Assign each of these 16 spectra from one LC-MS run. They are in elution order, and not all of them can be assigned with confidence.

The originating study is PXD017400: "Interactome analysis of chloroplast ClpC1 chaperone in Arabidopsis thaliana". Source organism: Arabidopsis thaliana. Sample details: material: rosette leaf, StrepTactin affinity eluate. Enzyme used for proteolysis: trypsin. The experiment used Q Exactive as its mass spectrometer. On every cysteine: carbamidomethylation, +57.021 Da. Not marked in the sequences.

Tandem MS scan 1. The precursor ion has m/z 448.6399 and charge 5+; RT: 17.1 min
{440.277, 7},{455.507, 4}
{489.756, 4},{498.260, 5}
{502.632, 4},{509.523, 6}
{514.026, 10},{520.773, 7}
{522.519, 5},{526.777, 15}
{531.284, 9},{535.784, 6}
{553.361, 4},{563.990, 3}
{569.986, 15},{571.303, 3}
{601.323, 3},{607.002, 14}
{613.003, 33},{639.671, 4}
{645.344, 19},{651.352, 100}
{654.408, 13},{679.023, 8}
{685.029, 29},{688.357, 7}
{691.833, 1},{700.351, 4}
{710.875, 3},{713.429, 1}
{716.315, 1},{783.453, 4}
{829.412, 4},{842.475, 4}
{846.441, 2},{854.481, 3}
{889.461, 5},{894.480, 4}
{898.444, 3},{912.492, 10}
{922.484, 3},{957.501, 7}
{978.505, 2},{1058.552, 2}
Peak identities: no assignments
Sequence: none found

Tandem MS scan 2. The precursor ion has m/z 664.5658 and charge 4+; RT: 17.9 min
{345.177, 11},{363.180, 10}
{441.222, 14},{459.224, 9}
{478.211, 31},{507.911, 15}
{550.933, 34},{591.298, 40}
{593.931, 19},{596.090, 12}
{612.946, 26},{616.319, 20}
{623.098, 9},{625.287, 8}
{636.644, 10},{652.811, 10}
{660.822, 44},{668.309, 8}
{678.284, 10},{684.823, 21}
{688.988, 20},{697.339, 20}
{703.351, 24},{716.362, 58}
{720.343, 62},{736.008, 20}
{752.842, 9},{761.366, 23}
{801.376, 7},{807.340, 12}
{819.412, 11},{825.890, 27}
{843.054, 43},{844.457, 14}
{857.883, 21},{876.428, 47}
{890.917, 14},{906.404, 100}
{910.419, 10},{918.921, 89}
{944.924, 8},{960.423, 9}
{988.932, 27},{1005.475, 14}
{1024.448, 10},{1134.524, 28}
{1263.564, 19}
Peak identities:
478.21 → y(4)
591.30 → y(5)
720.34 → y(6)
819.41 → y(7)
876.43 → y(8)
1005.48 → y(9)
1134.52 → y(10)
1263.56 → y(11)
857.88 → y(16)++
906.40 → y(17)++
843.05 → y(25)+++
716.36 → b(8)
844.46 → b(9)
441.22 → b(14)+++
761.37 → b(16)++
507.91 → b(16)+++
825.89 → b(17)++
550.93 → b(17)+++
918.92 → b(19)++
612.95 → b(19)+++
688.99 → b(21)+++
345.18 → y(3)-H2O
652.81 → b(14)-NH3++
910.42 → b(19)-NH3++
1024.45 → b(21)-NH3++
Sequence: KGGLSTGDKPGGEHAEEEGVEIDESK
Certainty: 0.99
Theoretical neutral mass: 2654.2307 Da; Share of listed intensity explained: 70%; Backbone bonds with an ion: 13 of 25

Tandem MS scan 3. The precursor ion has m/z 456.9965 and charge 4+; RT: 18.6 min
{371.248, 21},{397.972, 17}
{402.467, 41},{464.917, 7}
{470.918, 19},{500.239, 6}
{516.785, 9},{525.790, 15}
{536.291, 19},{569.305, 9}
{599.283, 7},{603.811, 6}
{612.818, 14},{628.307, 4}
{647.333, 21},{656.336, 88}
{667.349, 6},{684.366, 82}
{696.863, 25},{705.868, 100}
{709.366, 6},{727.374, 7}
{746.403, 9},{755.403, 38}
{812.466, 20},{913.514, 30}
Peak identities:
684.37 → y(6)
812.47 → y(7)
913.51 → y(8)
525.79 → y(9)++
569.31 → y(10)++
612.82 → y(11)++
656.34 → y(12)++
705.87 → y(13)++
470.92 → y(13)+++
755.40 → y(14)++
536.29 → y(15)+++
402.47 → y(15)++++
667.35 → y(6)-NH3
516.79 → y(9)-H2O++
603.81 → y(11)-H2O++
647.33 → y(12)-H2O++
696.86 → y(13)-H2O++
746.40 → y(14)-H2O++
Sequence: AFPVVSSSHTKPSEPVR
Certainty: 0.99
Theoretical neutral mass: 1823.9530 Da; Share of listed intensity explained: 88%; Backbone bonds with an ion: 10 of 16

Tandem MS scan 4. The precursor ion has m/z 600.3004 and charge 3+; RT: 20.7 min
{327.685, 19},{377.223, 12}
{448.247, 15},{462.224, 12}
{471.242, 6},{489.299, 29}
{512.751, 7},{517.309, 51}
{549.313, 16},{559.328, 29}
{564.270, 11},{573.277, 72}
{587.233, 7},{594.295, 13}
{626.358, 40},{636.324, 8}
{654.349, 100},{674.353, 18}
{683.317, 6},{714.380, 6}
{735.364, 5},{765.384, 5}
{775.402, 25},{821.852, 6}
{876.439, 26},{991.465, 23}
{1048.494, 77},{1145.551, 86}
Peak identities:
559.33 → y(5)
674.35 → y(6)
775.40 → y(7)
876.44 → y(8)
991.47 → y(9)
1048.49 → y(10)
1145.55 → y(11)
573.28 → y(11)++
654.35 → b(6)
462.22 → b(9)++
512.75 → b(10)++
564.27 → y(11)-H2O++
636.32 → b(6)-H2O
626.36 → a(6)
594.30 → precursor-H2O+++
587.23 → internal PGDTTD
Sequence: RGGFVHPGDTTDLAAER
Certainty: 0.90
Theoretical neutral mass: 1797.8758 Da; Share of listed intensity explained: 76%; Backbone bonds with an ion: 7 of 16

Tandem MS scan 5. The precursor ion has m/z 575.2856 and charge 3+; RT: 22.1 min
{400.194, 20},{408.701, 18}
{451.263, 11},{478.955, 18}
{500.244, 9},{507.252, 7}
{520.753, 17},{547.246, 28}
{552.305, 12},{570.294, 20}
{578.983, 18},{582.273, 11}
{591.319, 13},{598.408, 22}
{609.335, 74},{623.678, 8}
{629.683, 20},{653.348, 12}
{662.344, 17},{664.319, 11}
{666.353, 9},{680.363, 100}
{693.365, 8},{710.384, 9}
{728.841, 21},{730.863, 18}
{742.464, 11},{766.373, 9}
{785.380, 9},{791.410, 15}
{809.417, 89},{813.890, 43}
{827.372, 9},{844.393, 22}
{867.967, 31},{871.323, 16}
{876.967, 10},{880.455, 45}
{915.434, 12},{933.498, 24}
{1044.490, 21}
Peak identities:
451.26 → y(3)
552.31 → y(4)
609.34 → y(5)
680.36 → y(6)
809.42 → y(7)
880.46 → y(8)
844.39 → b(7)
915.43 → b(8)
1044.49 → b(9)
591.32 → y(5)-H2O
791.41 → y(7)-H2O
827.37 → b(7)-NH3
766.37 → b(14)-H2O++
Sequence: VTHTNQYAEAGTYLR
Certainty: 0.90
Theoretical neutral mass: 1722.8325 Da; Share of listed intensity explained: 48%; Backbone bonds with an ion: 6 of 14

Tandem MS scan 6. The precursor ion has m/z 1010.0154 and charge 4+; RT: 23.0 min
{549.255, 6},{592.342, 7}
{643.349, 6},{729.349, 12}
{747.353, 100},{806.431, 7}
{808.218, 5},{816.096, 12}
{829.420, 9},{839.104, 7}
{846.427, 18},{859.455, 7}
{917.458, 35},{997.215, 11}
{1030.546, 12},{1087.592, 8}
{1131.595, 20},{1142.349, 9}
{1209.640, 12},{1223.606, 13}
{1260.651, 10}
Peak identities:
549.26 → y(5)
747.35 → y(7)
846.43 → y(8)
917.46 → y(9)
1030.55 → y(10)
1131.60 → y(11)
1260.65 → y(12)
643.35 → b(7)
829.42 → b(8)
729.35 → y(7)-H2O
Sequence: GAGSIKEWKPKPVVNHNTTQGSGASSTGETLAVPTEASDK
Certainty: 0.60
Competing matches: something unlisted (0.40)

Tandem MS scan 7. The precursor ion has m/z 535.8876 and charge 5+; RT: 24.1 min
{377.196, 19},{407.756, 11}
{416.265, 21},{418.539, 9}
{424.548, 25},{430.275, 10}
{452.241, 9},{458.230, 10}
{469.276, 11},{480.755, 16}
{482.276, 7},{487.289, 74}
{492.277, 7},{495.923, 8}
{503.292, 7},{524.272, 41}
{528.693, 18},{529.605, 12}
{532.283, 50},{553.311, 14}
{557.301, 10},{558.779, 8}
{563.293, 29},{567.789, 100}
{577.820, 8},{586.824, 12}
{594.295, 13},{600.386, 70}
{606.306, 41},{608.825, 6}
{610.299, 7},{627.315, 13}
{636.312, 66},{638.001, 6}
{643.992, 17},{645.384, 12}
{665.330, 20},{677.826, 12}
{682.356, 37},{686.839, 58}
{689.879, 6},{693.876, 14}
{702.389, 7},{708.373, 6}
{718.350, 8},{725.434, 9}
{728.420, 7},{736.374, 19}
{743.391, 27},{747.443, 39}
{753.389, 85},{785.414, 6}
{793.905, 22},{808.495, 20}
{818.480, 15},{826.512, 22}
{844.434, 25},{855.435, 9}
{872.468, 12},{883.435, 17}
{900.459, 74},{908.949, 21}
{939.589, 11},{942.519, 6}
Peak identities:
452.24 → y(8)++
480.76 → y(9)++
524.27 → y(10)++
567.79 → y(11)++
636.31 → y(12)++
424.55 → y(12)+++
686.84 → y(13)++
458.23 → y(13)+++
743.39 → y(14)++
495.92 → y(14)+++
793.91 → y(15)++
529.61 → y(15)+++
844.43 → y(16)++
563.29 → y(16)+++
908.95 → y(17)++
606.31 → y(17)+++
643.99 → y(18)+++
645.38 → b(5)
558.78 → y(11)-H2O++
627.32 → y(12)-H2O++
677.83 → y(13)-H2O++
728.42 → b(6)-H2O
586.82 → b(10)-H2O++
532.28 → precursor-H2O^5
377.20 → internal YGR
Sequence: RVKFNTLETTLTHSSGPASYGRPR
Certainty: 0.99
Theoretical neutral mass: 2674.3939 Da; Share of listed intensity explained: 47%; Backbone bonds with an ion: 12 of 23

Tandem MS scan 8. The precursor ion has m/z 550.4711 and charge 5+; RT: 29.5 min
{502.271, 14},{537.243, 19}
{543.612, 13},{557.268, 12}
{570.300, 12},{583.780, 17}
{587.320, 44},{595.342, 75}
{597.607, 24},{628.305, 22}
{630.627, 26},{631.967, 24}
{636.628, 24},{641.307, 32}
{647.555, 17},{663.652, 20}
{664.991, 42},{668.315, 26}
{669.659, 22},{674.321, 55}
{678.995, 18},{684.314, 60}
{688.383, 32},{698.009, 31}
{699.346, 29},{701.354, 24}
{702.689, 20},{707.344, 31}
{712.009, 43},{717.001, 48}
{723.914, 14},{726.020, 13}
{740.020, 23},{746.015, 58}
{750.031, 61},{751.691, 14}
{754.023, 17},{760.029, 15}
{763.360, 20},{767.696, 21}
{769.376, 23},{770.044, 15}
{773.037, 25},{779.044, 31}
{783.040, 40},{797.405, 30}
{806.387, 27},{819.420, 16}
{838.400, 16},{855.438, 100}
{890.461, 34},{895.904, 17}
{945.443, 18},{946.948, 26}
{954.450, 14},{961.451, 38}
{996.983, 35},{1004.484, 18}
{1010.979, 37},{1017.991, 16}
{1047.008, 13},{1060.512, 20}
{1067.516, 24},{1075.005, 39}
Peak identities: no assignments
Sequence: no confident match

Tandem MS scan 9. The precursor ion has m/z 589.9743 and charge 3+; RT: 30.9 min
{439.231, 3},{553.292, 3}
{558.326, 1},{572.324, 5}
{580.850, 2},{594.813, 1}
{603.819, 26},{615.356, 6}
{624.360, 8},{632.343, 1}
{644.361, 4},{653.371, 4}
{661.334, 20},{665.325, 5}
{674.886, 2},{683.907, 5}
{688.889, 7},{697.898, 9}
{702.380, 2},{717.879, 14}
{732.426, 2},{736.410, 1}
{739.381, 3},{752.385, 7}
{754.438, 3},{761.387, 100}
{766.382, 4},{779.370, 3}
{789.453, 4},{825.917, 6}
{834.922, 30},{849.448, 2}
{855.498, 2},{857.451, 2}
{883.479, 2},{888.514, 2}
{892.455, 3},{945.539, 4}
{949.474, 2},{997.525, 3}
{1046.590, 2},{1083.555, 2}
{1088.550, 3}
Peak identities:
439.23 → y(3)
665.33 → y(5)
779.37 → y(6)
892.46 → y(7)
553.29 → y(9)++
603.82 → y(10)++
661.33 → y(11)++
717.88 → y(12)++
761.39 → y(13)++
834.92 → y(14)++
1088.55 → y(9)-NH3
594.81 → y(10)-H2O++
752.39 → y(13)-H2O++
825.92 → y(14)-H2O++
Sequence: VFSLDTGRLNPETYR
Certainty: 0.99
Theoretical neutral mass: 1766.8951 Da; Share of listed intensity explained: 69%; Backbone bonds with an ion: 10 of 14

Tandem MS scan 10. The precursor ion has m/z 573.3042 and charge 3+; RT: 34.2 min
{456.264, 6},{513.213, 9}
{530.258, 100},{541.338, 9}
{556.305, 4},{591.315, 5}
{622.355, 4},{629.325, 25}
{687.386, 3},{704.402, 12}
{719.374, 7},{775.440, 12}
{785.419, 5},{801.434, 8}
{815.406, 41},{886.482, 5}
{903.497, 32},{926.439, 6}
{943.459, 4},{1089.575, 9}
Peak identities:
530.26 → y(4)
629.33 → y(5)
815.41 → y(6)
943.46 → y(7)
541.34 → b(5)
704.40 → b(6)
775.44 → b(7)
903.50 → b(8)
1089.58 → b(9)
926.44 → y(7)-NH3
886.48 → b(8)-NH3
Sequence: ALKDIYAQWVPEER
Certainty: 0.90
Theoretical neutral mass: 1716.8835 Da; Share of listed intensity explained: 83%; Backbone bonds with an ion: 6 of 13; Taxon: Arabidopsis thaliana

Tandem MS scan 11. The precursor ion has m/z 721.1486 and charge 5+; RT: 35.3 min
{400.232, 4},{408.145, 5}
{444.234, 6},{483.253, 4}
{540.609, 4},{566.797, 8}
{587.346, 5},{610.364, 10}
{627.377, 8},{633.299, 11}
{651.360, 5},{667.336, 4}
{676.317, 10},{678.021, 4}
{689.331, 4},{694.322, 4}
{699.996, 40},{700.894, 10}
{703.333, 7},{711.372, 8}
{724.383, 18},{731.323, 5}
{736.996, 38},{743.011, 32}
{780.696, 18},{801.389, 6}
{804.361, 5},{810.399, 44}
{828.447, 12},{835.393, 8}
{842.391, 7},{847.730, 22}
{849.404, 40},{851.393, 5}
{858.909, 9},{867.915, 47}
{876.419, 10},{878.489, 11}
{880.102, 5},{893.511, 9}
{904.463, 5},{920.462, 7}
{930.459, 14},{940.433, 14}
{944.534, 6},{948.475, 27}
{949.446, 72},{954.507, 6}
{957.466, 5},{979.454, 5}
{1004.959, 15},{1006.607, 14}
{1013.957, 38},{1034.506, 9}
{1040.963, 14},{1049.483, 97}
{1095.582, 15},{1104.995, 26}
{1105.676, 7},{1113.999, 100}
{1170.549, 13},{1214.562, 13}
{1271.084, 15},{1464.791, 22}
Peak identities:
587.35 → y(6)
1095.58 → y(10)
724.38 → y(13)++
483.25 → y(13)+++
810.40 → y(15)++
540.61 → y(15)+++
867.92 → y(16)++
949.45 → y(17)++
633.30 → y(17)+++
1013.96 → y(18)++
676.32 → y(18)+++
1049.48 → y(19)++
700.00 → y(19)+++
1114.00 → y(20)++
743.01 → y(20)+++
1170.55 → y(21)++
780.70 → y(21)+++
1271.08 → y(23)++
847.73 → y(23)+++
849.40 → b(7)
948.48 → b(8)
801.39 → y(15)-H2O++
858.91 → y(16)-H2O++
940.43 → y(17)-H2O++
1004.96 → y(18)-H2O++
1040.96 → y(19)-NH3++
1105.00 → y(20)-H2O++
930.46 → b(8)-H2O
408.15 → internal YED
Sequence: VQITYEDVINSIEAEYDGDTHNPHHHGTPGKK
Certainty: 0.90
Theoretical neutral mass: 3600.6870 Da; Share of listed intensity explained: 73%; Backbone bonds with an ion: 13 of 31

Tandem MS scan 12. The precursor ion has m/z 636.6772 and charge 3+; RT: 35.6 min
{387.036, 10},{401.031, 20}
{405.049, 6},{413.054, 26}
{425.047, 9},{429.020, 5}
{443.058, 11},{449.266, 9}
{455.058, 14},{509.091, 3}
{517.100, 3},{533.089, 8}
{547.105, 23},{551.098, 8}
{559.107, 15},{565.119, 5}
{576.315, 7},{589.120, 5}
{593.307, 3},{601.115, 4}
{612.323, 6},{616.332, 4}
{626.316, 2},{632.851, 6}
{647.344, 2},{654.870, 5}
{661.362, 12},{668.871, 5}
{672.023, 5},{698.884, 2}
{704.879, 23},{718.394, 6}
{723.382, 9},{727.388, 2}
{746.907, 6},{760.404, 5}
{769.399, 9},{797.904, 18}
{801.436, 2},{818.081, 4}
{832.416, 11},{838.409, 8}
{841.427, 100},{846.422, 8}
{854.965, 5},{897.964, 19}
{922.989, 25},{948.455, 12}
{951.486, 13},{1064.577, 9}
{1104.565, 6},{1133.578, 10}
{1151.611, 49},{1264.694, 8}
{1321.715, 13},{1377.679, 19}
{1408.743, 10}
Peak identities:
723.38 → y(6)
838.41 → y(7)
951.49 → y(8)
1064.58 → y(9)
1151.61 → y(10)
1264.69 → y(11)
632.85 → y(11)++
1321.72 → y(12)
661.36 → y(12)++
1408.74 → y(13)
704.88 → y(13)++
769.40 → y(14)++
797.90 → y(15)++
841.43 → y(16)++
897.96 → y(17)++
832.42 → y(16)-H2O++
626.32 → b(7)-H2O
Sequence: LLSGESGISLIDRFDASK
Certainty: 0.99
Theoretical neutral mass: 1907.0000 Da; Share of listed intensity explained: 49%; Backbone bonds with an ion: 12 of 17

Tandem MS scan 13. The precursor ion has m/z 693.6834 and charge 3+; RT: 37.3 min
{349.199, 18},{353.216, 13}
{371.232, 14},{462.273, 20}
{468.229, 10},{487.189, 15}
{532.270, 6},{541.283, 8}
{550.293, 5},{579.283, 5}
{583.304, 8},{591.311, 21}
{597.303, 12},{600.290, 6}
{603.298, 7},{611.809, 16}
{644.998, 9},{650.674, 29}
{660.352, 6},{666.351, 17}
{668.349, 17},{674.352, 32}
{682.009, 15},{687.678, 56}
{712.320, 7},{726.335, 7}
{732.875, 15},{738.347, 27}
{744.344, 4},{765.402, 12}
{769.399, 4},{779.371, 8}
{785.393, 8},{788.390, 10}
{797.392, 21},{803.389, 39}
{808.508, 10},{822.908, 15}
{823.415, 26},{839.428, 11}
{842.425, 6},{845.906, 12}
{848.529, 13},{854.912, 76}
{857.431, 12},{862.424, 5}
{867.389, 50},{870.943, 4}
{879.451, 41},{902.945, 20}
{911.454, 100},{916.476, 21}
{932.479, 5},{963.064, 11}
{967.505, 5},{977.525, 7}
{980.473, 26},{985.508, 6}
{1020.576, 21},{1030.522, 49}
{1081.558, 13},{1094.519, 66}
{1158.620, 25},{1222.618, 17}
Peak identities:
462.27 → y(4)
591.31 → y(5)
738.35 → y(6)
867.39 → y(7)
980.47 → y(8)
1094.52 → y(9)
1222.62 → y(10)
611.81 → y(10)++
668.35 → y(11)++
732.88 → y(12)++
797.39 → y(13)++
854.91 → y(14)++
911.45 → y(15)++
650.67 → y(16)+++
371.23 → b(3)
744.34 → b(6)
857.43 → b(7)
985.51 → b(8)
550.29 → b(9)++
674.35 → y(6)-CH4SO
803.39 → y(7)-CH4SO
916.48 → y(8)-CH4SO
1030.52 → y(9)-CH4SO
1158.62 → y(10)-CH4SO
603.30 → y(10)-NH3++
765.40 → y(13)-CH4SO++
788.39 → y(13)-H2O++
822.91 → y(14)-CH4SO++
845.91 → y(14)-H2O++
879.45 → y(15)-CH4SO++
902.95 → y(15)-NH3++
353.22 → b(3)-H2O
726.34 → b(6)-H2O
839.43 → b(7)-H2O
967.51 → b(8)-H2O
1081.56 → b(9)-H2O
541.28 → b(9)-H2O++
687.68 → precursor-H2O+++
823.42 → y(14)-CH4SO++ isotope
Sequence: EKLDEELKNIEM[Oxidation]EISSR
Certainty: 0.99
Theoretical neutral mass: 2078.0202 Da; Share of listed intensity explained: 80%; Backbone bonds with an ion: 13 of 16; Taxon: Arabidopsis thaliana

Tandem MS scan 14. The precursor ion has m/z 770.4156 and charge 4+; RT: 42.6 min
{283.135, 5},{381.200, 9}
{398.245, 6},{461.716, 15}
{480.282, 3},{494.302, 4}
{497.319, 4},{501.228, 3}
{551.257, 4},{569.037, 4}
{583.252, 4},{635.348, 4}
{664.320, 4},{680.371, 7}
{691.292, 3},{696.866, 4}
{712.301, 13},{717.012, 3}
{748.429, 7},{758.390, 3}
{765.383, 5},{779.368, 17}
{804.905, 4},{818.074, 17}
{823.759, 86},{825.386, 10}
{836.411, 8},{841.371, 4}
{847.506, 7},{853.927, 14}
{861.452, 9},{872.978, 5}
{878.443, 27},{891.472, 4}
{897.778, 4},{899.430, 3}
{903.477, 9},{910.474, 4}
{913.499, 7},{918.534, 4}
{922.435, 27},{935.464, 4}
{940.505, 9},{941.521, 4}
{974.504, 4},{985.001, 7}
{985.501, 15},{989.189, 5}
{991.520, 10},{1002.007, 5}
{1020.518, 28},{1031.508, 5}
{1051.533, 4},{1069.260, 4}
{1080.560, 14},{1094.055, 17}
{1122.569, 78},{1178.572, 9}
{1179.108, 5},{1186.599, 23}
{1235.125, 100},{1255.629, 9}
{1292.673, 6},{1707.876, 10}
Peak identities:
494.30 → y(4)
680.37 → y(5)
1255.63 → y(10)
696.87 → y(11)++
853.93 → y(14)++
903.48 → y(15)++
985.00 → y(16)++
1020.52 → y(17)++
1094.06 → y(18)++
1122.57 → y(19)++
1186.60 → y(20)++
1235.13 → y(21)++
823.76 → y(21)+++
861.45 → y(22)+++
398.25 → b(4)
480.28 → b(5)-NH3
985.50 → y(16)++ isotope
Sequence: GQLVVIPQGFAYVVQSHGNKFEWISFK
Certainty: 0.99
Theoretical neutral mass: 3077.6127 Da; Share of listed intensity explained: 55%; Backbone bonds with an ion: 14 of 26

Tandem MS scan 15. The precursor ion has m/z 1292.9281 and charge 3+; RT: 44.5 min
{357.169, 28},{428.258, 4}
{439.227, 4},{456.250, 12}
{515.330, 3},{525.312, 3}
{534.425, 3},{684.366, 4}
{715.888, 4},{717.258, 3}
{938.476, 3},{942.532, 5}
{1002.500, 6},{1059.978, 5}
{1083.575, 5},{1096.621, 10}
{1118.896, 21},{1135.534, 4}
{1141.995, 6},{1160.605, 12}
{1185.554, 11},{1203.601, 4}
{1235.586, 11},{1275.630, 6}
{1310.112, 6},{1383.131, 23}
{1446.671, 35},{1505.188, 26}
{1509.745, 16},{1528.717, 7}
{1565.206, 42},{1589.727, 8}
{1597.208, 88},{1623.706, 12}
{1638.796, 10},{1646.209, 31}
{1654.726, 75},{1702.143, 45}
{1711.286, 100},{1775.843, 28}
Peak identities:
515.33 → y(4)
942.53 → y(8)
1160.61 → y(10)
1275.63 → y(11)
1509.75 → y(13)
1638.80 → y(14)
1775.84 → y(15)
1059.98 → y(18)++
1235.59 → y(21)++
1597.21 → y(27)++
1654.73 → y(28)++
1711.29 → y(29)++
456.25 → b(4)
684.37 → b(6)
1096.62 → y(10)-CH4SO
1565.21 → y(27)-CH4SO++
1646.21 → y(28)-NH3++
439.23 → b(4)-NH3
Sequence: LNEVLDGQDEFFTSYDEVHESFDAM[Oxidation]GLQENLLR
Certainty: 0.90
Theoretical neutral mass: 3875.7472 Da; Share of listed intensity explained: 63%; Backbone bonds with an ion: 12 of 32

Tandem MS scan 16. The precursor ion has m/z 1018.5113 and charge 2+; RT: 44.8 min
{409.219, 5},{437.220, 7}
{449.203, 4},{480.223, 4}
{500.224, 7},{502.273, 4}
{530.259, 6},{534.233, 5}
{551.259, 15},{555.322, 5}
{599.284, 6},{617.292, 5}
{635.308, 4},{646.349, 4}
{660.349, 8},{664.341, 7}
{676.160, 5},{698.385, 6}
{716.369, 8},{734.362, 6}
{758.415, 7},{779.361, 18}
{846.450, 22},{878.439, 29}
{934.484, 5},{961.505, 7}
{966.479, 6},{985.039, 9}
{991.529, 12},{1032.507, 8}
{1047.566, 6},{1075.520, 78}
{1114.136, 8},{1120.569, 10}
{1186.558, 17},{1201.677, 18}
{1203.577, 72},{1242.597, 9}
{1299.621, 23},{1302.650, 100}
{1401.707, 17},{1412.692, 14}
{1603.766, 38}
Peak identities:
660.35 → y(5)
846.45 → y(7)
1075.52 → y(10)
1203.58 → y(11)
1302.65 → y(12)
1401.71 → y(13)
1603.77 → y(15)
635.31 → b(6)
734.36 → b(7)
961.51 → b(9)
1186.56 → y(11)-NH3
530.26 → b(5)-H2O
617.29 → b(6)-H2O
716.37 → b(7)-H2O
449.20 → internal SVFD
Sequence: VSVFDSVVQGGDSVWEGLR
Certainty: 0.90
Theoretical neutral mass: 2035.0011 Da; Share of listed intensity explained: 60%; Backbone bonds with an ion: 7 of 18